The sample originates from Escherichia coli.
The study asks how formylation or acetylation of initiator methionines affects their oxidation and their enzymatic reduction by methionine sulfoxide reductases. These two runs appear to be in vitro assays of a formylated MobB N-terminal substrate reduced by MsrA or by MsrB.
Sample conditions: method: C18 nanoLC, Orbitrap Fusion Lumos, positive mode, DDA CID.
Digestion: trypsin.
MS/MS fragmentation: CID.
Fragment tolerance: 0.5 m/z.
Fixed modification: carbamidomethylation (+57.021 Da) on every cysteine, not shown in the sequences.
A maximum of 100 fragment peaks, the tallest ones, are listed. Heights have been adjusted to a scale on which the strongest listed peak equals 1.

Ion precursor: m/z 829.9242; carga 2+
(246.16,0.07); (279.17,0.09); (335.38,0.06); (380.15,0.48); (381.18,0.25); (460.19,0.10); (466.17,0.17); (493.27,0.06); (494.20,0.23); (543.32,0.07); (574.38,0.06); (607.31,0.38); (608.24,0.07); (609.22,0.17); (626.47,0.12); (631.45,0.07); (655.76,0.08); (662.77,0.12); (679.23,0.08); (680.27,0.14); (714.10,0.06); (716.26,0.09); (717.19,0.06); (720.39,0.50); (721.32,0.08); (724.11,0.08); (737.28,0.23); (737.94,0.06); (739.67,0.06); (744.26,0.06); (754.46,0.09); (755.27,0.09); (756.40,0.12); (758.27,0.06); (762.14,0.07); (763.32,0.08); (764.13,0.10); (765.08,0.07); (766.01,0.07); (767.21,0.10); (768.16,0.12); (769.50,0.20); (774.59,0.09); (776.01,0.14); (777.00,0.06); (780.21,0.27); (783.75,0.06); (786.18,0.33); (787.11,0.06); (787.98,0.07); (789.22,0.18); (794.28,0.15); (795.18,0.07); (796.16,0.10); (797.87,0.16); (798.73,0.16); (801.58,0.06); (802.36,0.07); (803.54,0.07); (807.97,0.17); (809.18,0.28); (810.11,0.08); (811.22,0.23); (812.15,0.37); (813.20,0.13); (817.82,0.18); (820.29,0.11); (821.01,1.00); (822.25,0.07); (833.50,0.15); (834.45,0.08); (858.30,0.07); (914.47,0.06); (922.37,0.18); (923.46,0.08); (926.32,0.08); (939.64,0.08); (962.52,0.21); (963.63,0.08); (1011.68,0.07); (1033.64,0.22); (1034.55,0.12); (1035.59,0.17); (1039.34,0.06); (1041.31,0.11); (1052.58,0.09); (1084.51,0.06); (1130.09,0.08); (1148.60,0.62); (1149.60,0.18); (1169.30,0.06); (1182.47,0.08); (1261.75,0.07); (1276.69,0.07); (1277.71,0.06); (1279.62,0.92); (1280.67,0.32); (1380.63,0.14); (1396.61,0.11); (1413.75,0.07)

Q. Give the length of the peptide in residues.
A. A total of 15 residues.

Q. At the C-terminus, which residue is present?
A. Arginine, symbol R.

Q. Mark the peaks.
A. y2 246.16, b4-H2O 380.15, y4 460.19, b5-H2O 493.27, b5-NH3 494.20, y5 607.31, b6-NH3 609.22, y11²⁺ 631.45, b7-H2O 679.23, b7-NH3 680.27, y6 720.39, y6 iso1 721.32, y13²⁺ 737.28, y14²⁺ 766.01, precursor-H2O²⁺ 821.01, y7 833.50, y7 iso1 834.45, b9-NH3 922.37, b9-NH3 iso1 923.46, y8 962.52, y8 iso1 963.63, y9 1033.64, b10-NH3 1035.59, b10 1052.58, y10 1148.60, y10 iso1 1149.60, b11-NH3 1182.47, y11 1261.75, b13-NH3 1396.61, b13 1413.75

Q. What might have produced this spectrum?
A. QGPDIDAELIM(+15.99)LTAR (prob. 99%)

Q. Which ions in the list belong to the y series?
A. y2, y4, y5, y6, y7, y8, y9, y10, y11, y13 and y14.